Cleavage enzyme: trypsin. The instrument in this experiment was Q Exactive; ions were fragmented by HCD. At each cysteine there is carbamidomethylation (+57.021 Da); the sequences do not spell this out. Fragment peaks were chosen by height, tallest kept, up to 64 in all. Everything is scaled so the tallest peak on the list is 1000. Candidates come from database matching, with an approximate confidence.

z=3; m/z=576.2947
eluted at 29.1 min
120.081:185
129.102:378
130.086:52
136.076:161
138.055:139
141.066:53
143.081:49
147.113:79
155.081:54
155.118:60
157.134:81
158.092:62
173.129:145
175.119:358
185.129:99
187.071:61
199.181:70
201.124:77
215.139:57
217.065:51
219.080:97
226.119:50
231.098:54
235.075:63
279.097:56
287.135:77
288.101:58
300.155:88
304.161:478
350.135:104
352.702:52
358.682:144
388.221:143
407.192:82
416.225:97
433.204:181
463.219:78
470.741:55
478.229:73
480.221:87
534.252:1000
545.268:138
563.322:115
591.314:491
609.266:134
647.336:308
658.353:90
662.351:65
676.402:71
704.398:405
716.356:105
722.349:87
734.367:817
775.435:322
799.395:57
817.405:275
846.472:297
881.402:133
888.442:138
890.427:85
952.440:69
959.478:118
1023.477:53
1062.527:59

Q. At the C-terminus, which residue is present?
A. R, that is, arginine.

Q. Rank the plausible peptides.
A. KYDAIIAAM(ox)SITEER
Confidence: high

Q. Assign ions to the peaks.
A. {"immonium Y": 136.076, "internal AA": 143.081, "internal AI-CO": 157.134, "y1-NH3": 158.092, "internal SI-CO": 173.129, "y1": 175.119, "internal AI": 185.129, "internal DA": 187.071, "internal SI": 201.124, "internal IT": 215.139, "internal M(ox)S-H2O": 217.065, "internal AM(ox)": 219.080, "internal TE": 231.098, "internal M(ox)S": 235.075, "internal YD": 279.097, "y2-NH3": 287.135, "internal DAI": 300.155, "y2": 304.161, "internal YDA": 350.135, "b6(2+)": 352.702, "y6-H2O(2+)": 358.682, "b7(2+)": 388.221, "b3": 407.192, "y3": 433.204, "internal YDAI": 463.219, "b4": 478.229, "y4": 534.252, "a5": 563.322, "b5": 591.314, "y5": 647.336, "a6": 676.402, "b6": 704.398, "y6-H2O": 716.356, "y6": 734.367, "b7": 775.435, "y7-CH4SO": 817.405, "b8": 846.472, "y7": 881.402, "y8-CH4SO": 888.442, "y8": 952.440, "y9-CH4SO": 959.478, "y9": 1023.477, "b10-H2O": 1062.527}

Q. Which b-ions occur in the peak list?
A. b3, b4, b5, b6, b7 and b8.

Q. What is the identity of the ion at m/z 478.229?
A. The peak at m/z 478.229 is assigned to b4, which represents the first 4 residues (KYDA), charge 1+.